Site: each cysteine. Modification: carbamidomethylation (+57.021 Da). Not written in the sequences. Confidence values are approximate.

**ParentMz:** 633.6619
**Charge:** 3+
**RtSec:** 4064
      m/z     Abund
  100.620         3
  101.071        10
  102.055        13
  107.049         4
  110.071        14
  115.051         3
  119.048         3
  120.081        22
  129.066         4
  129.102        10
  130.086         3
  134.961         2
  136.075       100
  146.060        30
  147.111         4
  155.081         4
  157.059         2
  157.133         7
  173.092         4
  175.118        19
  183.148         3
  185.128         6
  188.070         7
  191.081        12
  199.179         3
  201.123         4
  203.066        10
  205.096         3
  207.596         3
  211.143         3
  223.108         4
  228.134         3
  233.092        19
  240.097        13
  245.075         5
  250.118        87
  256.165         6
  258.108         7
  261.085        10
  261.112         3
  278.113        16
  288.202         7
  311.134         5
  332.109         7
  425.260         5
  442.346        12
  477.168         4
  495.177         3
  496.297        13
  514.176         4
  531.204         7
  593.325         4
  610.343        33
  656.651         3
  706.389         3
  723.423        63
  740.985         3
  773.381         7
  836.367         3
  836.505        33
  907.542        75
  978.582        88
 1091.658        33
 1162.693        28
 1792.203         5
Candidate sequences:
- NYSDEQALAAILNAHLR	99%
Calculated monoisotopic mass: 1897.9646 Da | Mass error: -0.4 ppm | Matched intensity: 76% | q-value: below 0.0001 | Neutral mass: 1897.964 Da | Order not fixed by the main ion series: N1-Y2, S3-Q6
Ions assigned: 101.071 imm. Q, 102.055 imm. E, 110.071 imm. H, 136.075 imm. Y, 157.133 int(AL-CO), 175.118 y1, 185.128 int(AL), 203.066 int(SD), 228.134 int(LN), 240.097 int(EQ-H2O), 245.075 int(DE), 250.118 a2, 256.165 int(ALA), 258.108 int(EQ), 261.085 b2-NH3, 278.113 b2, 288.202 y2, 332.109 int(SDE), 425.260 y3, 496.297 y4, 610.343 y5, 723.423 y6, 836.505 y7, 907.542 y8, 978.582 y9, 1091.658 y10, 1162.693 y11

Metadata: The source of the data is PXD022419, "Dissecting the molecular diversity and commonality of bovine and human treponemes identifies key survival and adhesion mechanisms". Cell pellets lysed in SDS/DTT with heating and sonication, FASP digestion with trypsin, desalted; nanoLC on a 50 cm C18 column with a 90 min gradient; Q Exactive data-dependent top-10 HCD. Sample details: material: cell pellet. The digest was prepared with trypsin. The mass spectrometer was Q Exactive.